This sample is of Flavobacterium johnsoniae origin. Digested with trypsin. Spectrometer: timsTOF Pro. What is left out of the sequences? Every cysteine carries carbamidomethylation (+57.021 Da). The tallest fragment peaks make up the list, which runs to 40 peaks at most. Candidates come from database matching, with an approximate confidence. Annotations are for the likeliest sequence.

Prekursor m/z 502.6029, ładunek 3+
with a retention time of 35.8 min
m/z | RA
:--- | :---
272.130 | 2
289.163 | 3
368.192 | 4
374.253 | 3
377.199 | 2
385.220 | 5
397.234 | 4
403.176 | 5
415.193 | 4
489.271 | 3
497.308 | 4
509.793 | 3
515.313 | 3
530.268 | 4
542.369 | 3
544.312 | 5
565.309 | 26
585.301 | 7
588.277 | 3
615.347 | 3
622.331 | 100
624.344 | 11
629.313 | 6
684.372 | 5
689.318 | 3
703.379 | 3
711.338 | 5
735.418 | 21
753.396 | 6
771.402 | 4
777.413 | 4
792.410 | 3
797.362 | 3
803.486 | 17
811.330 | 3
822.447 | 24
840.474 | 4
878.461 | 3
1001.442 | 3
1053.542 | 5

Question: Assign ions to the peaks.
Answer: y2-NH3 272.130, y2 289.163, b7-H2O++ 377.199, y3-NH3 385.220, y9++ 509.793, y4 565.309, b5 585.301, y5 622.331, b6 684.372, y6 735.418, b7-H2O 753.396, b7 771.402, y7 822.447

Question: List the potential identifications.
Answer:
#1 LKDMPVSIGYLNR (confidence 0.90)